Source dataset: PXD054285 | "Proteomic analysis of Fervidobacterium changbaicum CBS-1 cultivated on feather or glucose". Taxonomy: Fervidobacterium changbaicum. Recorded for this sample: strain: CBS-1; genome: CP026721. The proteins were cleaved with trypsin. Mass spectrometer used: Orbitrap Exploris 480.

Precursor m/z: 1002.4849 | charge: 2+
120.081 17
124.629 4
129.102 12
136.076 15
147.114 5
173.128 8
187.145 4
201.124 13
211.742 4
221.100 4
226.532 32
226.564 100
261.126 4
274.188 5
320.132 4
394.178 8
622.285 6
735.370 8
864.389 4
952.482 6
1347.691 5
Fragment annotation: [(147.114, "y1"), (394.178, "y3"), (622.285, "y5"), (735.370, "y6"), (201.124, "b2"), (129.102, "y1-H2O"), (173.128, "a2"), (120.081, "immonium F"), (136.076, "immonium Y")]
Peptide: SLFSDYSNELIIDIC[+57.0215]SK
Conf.: fairly confident, 90%
Formula: C88H138N20O31S
Calculated mass: 2002.9558 Da
Mass error: -0.3 ppm
Matched intensity: 34%
Order not shown by the fragments: S1-L2, F3-I11, D13-I14, C15-S16